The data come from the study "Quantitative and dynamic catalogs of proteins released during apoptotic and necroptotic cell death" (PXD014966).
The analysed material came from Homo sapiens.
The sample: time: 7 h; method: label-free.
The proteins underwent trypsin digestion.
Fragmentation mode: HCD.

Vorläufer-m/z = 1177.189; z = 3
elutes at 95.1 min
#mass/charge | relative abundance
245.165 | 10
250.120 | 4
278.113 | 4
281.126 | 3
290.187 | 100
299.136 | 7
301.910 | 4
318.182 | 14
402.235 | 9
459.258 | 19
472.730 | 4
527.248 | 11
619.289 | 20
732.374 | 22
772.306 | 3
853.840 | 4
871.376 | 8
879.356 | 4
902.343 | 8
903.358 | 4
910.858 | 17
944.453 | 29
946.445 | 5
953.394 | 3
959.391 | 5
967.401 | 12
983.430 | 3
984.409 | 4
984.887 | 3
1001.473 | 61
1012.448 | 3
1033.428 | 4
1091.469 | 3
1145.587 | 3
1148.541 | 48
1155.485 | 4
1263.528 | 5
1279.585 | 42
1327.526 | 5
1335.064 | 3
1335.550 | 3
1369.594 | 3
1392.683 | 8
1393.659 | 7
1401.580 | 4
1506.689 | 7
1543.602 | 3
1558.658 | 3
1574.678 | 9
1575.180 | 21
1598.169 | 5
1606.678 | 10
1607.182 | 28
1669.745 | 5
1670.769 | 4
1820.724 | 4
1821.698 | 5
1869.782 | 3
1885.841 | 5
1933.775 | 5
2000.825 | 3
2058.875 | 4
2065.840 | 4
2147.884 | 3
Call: (+57.02)-LFPNSLDQTDM(+15.99)HGDSEYNIMFGPDIC(+57.02)GPGTK
Match confidence: less likely
Observed mass: 3528.545 Da
Ions assigned:
mz,ion
250.12,internal-YN-CO
278.11,internal-YN
281.13,internal-PNS-H2O
290.19,a2
299.14,internal-PNS
318.18,b2
402.24,y4
459.26,y5
472.73,y9²⁺
527.25,internal-PNSLD
619.29,y6
732.37,y7
944.45,y9
1001.47,y10
1148.54,y11
1279.59,y12
1335.06,y24-NH3²⁺
1598.17,y29-NH3²⁺
1606.68,y29²⁺
1607.18,y29²⁺ M+1
1885.84,y17